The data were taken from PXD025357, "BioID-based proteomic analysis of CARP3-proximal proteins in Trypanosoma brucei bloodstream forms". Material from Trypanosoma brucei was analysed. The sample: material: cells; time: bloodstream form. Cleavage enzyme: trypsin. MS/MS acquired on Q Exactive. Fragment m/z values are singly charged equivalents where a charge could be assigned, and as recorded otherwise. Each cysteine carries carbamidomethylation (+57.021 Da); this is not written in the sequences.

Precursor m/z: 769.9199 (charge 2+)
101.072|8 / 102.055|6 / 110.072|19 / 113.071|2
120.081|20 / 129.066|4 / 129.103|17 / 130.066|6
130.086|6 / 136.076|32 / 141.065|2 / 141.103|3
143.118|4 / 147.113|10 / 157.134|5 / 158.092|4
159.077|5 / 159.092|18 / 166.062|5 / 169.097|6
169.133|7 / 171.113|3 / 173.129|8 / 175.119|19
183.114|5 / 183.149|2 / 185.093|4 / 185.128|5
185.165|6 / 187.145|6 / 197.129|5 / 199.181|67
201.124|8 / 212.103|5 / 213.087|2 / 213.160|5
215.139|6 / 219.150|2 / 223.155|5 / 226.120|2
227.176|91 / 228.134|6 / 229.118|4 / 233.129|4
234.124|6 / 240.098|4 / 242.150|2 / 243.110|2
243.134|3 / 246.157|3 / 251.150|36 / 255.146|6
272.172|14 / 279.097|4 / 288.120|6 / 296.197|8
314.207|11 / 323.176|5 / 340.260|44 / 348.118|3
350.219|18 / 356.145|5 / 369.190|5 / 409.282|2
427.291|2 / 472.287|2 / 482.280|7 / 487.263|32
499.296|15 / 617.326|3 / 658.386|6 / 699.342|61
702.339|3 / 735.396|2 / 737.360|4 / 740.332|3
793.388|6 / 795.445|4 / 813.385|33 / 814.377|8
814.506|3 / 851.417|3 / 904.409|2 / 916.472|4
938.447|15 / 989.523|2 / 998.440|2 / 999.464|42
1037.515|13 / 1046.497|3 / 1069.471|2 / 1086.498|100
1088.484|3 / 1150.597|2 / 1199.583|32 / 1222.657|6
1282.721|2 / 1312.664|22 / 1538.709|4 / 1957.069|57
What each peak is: y1 +R = 175.119 | y2 +P = 272.172 | y5 +SGA = 487.263 | y7 +PD = 699.342 | y8 +N = 813.385 | y9 +W = 999.464 | y10 +S = 1086.498 | y11 +I = 1199.583 | y12 +L = 1312.664 | b2 +LI = 227.176 | b3 +L = 340.260 | y1-NH3 = 158.092 | y2-NH3 = 255.146 | y10-NH3 = 1069.471 | a2 = 199.181 | internal GA-CO = 101.072 | internal GA = 129.066 | internal AP-CO = 141.103 | internal AP = 169.097 | internal IS-CO = 173.129 | internal IS-H2O = 183.114 | internal PD-CO = 185.093 | internal IS = 201.124 | internal NP = 212.103 | internal PD = 213.087 | internal GAP = 226.120 | internal LIS-H2O = 296.197 | internal LIS = 314.207 | internal ILIS = 427.291 | immonium W = 159.092
Candidate: LILISWNPDSGAPR
Match probability: 99%
PTMs: none | Chemical formula: C70H111N19O20 | Error: -0.0 ppm | Explained intensity: 57% | Cleavages seen: 9 of 13 | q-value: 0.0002 | Source protein: Cofilin/actin depolymerizing factor, putative (Tb03.5L5.210, Q580V7)